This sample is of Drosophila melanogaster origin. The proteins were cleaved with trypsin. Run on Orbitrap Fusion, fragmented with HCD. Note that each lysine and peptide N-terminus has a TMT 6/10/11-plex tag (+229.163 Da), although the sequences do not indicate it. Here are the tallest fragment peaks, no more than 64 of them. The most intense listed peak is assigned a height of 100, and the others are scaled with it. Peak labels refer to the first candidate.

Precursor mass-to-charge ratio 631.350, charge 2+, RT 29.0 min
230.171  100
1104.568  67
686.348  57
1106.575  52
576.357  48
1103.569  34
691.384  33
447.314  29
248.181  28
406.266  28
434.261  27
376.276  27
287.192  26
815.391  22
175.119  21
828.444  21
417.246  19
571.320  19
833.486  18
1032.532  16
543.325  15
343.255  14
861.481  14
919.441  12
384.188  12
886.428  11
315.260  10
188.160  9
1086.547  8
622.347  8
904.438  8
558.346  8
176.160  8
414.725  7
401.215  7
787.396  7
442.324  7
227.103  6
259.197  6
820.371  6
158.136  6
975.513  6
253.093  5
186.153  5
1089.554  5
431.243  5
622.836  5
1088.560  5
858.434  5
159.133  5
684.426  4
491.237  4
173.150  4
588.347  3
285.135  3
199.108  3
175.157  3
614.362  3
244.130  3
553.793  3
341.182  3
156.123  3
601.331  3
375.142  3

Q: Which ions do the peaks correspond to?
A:
376.276,y1
447.314,y2
576.357,y3
691.384,y4
828.444,y5
414.725,y5 2+
975.513,y6
287.192,b1
434.261,b2
571.320,b3
686.348,b4
815.391,b5
886.428,b6
558.346,y3-H2O
259.197,a1
406.266,a2
543.325,a3
787.396,a5
858.434,a6
622.347,precursor-H2O 2+
622.836,precursor-NH3 2+
253.093,internal HD
285.135,internal FH
230.171,whole tag

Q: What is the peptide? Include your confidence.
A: GFHDEAK
Reliability: high, 99%

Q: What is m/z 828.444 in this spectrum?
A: mz=828.444; ion=y5; description=the last 5 residues (HDEAK), charge 1+

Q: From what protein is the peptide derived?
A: IP11040p (Dmel\CG18547, Q9VGF3), residues 12 to 18.